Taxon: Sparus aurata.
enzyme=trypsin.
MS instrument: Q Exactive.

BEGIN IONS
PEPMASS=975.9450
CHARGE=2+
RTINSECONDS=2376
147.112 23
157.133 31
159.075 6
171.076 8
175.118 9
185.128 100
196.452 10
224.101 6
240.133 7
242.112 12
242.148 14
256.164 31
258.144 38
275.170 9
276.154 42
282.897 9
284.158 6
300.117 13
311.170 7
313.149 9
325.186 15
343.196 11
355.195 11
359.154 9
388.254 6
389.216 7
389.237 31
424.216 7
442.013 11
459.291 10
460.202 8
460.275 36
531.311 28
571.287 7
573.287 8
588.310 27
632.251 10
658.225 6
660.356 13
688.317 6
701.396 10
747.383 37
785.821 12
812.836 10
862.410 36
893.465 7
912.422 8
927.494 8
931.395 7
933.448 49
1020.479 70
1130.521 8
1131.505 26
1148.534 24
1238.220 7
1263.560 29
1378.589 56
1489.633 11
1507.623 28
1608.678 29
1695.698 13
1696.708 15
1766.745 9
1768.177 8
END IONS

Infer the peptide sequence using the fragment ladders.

Given a precursor m/z of 975.9450 and a charge of 2+, the neutral mass equals 1949.875 Da.

The y ions, taken from the C-terminus, build up from water plus a proton (19.018):
y1 147.112: +128.094 = K
y2 276.154: +129.042 = E
y3 389.237: +113.083 = L/I
y4 460.275: +71.038 = A
y5 531.311: +71.036 = A
y6 660.356: +129.045 = E
y7 747.383: +87.027 = S
y8 862.410: +115.027 = D
y9 933.448: +71.038 = A
y10 1020.479: +87.031 = S
y11 1148.534: +128.055 = Q
y12 1263.560: +115.026 = D
y13 1378.589: +115.029 = D
y14 1507.623: +129.034 = E
y15 1608.678: +101.055 = T
y16 1695.698: +87.020 = S
y17 1766.745: +71.047 = A
Between the last y ion and the whole peptide (MH+): 184.14 = a gap, perhaps A + L/I

From the N-terminus, the b series, with one proton (1.007) as its origin:
b2 185.128: +184.121 = a gap, perhaps A + L/I
b3 256.164: +71.036 = A
b4 343.196: +87.032 = S
b6 573.287: +230.091 = a gap, perhaps E + T, or M + V
b7 688.317: +115.030 = D
b9 931.395: +243.078 = a gap, perhaps D + Q, or E + N

The steps fix [gap 184.121]ASTEDDQSADSEAALEK, where a mass stands for residues that they leave open. L is written for L/I.

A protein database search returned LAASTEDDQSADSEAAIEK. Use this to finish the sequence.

184.121 Da is LA, whose residues add up to 184.121.
Whole peptide: calculated 1949.870 Da, measured 1949.875.

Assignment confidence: confident
Assignments:
| m/z | ion |
|---|---|
| 147.112 | y1 |
| 157.133 | a2 |
| 159.075 | AS internal |
| 185.128 | b2 |
| 256.164 | b3 |
| 258.144 | y2-H2O |
| 276.154 | y2 |
| 325.186 | b4-H2O |
| 343.196 | b4 |
| 359.154 | SEAA internal |
| 389.237 | y3 |
| 460.275 | y4 |
| 531.311 | y5 |
| 573.287 | b6 |
| 660.356 | y6 |
| 688.317 | b7 |
| 747.383 | y7 |
| 862.410 | y8 |
| 931.395 | b9 |
| 933.448 | y9 |
| 1020.479 | y10 |
| 1130.521 | y11-H2O |
| 1131.505 | y11-NH3 |
| 1148.534 | y11 |
| 1263.560 | y12 |
| 1378.589 | y13 |
| 1489.633 | y14-H2O |
| 1507.623 | y14 |
| 1608.678 | y15 |
| 1695.698 | y16 |
| 1696.708 | y16 isotope |
| 1766.745 | y17 |